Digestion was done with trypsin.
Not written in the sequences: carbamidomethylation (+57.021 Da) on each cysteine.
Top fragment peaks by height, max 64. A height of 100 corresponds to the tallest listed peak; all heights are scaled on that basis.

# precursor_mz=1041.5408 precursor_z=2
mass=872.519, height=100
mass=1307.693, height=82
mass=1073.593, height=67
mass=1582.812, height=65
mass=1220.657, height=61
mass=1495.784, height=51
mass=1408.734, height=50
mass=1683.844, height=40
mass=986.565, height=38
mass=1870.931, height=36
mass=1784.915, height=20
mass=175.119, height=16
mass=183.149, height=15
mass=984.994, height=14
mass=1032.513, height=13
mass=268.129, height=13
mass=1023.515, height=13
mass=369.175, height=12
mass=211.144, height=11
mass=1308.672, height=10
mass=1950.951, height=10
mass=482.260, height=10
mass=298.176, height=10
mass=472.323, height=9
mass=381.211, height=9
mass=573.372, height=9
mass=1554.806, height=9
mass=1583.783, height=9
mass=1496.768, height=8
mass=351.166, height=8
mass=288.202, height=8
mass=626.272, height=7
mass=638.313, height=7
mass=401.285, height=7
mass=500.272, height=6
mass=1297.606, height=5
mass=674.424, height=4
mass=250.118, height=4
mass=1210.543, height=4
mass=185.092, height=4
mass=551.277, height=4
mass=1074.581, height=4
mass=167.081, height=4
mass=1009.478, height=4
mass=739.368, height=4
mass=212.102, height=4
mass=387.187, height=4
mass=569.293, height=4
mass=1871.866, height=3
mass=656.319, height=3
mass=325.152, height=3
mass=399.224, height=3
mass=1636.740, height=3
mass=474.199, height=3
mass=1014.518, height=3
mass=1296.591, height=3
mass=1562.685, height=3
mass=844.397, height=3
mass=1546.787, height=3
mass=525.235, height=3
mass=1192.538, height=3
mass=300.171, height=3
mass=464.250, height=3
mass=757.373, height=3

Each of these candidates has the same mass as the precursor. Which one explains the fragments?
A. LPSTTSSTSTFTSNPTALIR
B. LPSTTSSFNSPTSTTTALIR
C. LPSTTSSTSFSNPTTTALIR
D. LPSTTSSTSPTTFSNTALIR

Option C.

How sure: almost certain
Assigned peaks: internal PS-H2O = 167.081 | y1 = 175.119 | a2 = 183.149 | internal PS = 185.092 | b2 = 211.144 | internal NP = 212.102 | y2 = 288.202 | b3 = 298.176 | b4-H2O = 381.211 | internal PSTT = 387.187 | b4 = 399.224 | y3 = 401.285 | y4 = 472.323 | b5-H2O = 482.260 | b5 = 500.272 | b6-H2O = 569.293 | y5 = 573.372 | b7-H2O = 656.319 | y6 = 674.424 | b8-H2O = 757.373 | b9-H2O = 844.397 | y8 = 872.519 | y19++ = 984.994 | y9 = 986.565 | b10 = 1009.478 | y10 = 1073.593 | b12-H2O = 1192.538 | b12 = 1210.543 | y11 = 1220.657 | y12 = 1307.693 | y13 = 1408.734 | y14 = 1495.784 | y15 = 1582.812 | y16 = 1683.844 | y17 = 1784.915 | y19-H2O = 1950.951